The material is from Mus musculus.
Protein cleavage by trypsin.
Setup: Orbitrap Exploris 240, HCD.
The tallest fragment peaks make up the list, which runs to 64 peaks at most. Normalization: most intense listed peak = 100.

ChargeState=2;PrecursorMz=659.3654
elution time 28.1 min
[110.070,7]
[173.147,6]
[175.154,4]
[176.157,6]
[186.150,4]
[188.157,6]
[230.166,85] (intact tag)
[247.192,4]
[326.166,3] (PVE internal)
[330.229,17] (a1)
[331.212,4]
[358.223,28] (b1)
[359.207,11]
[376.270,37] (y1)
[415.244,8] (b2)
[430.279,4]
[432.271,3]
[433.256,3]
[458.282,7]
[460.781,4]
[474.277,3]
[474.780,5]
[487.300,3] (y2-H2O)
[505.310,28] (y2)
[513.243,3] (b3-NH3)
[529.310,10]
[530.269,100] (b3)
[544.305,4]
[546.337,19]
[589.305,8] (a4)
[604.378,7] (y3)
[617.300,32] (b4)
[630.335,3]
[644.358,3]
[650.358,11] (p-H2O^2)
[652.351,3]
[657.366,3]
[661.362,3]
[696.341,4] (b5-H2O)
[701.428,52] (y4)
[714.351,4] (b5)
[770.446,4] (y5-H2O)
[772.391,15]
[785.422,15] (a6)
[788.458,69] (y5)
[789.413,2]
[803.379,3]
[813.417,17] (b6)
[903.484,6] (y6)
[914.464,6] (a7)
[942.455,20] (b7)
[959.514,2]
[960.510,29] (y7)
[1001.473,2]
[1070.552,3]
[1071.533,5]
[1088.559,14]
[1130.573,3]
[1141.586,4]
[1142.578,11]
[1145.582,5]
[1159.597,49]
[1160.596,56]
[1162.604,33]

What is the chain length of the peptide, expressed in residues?
The peptide is 8 residues long.

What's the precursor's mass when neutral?
In daltons, 1316.716, from (m/z − 1.00728) × 2.

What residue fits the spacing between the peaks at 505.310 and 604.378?
The interval measures 99.068 and matches valine (V), residue mass 99.068.

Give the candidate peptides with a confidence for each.
[TMT6plex]-QGDSPVEK[TMT6plex] [0.99]

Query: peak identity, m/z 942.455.
At m/z 942.455 the ion is b7, which denotes the first 7 residues (QGDSPVE), charge 1+.

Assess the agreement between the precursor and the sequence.
The theoretical value, m/z 659.3744, yields a relative error of -13.6 ppm.

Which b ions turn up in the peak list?
b1, b2, b3, b4, b5, b6 and b7.